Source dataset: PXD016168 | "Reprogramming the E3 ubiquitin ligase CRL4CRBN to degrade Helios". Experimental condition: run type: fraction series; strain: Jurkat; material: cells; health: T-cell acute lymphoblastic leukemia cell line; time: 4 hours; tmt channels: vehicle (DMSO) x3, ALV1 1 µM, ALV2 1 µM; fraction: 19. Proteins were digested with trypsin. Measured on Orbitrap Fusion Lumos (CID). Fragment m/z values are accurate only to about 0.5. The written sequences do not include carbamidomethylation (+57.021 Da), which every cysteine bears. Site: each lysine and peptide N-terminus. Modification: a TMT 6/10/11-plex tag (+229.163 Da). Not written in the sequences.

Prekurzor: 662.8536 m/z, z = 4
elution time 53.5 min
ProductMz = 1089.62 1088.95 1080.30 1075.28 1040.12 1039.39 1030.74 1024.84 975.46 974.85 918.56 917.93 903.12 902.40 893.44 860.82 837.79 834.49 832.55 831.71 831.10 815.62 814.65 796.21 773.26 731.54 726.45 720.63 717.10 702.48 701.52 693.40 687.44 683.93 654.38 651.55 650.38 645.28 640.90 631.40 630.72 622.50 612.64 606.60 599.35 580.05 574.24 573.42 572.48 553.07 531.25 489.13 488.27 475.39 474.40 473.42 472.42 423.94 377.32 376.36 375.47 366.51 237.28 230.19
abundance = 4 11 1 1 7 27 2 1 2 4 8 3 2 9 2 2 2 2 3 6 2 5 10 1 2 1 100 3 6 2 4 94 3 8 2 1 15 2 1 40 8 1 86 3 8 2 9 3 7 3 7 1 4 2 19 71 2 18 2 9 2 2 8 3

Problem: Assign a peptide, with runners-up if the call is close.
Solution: RSEEDEEKEEDIEVPK
Probability correct: 99%

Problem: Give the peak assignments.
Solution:
mz,ion
726.45,y14+++ or b14+++
693.40,b13+++
612.64,b11+++
473.42,y2 or b2
1039.39,b13++
423.94,b5++
650.38,b12+++
1088.95,y14++ or b14++
814.65,y5
574.24,b10+++
902.40,y11++
376.36,y1
572.48,y3
815.62,y5 iso1
701.52,y4
917.93,b11++
573.42,y3 iso1
975.46,b6
702.48,y4 iso1
377.32,y1 iso1

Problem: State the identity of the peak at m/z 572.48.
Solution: m/z 572.48 = y3; the last 3 residues (VPK), charge 1+.

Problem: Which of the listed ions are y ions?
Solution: y1, y3, y4, y5 and y11.

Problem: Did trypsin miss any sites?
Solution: 2 in total, after R1 and K8.

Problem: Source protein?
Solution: Endoribonuclease Dicer (DICER1, Q9UPY3), residues 1791 to 1806.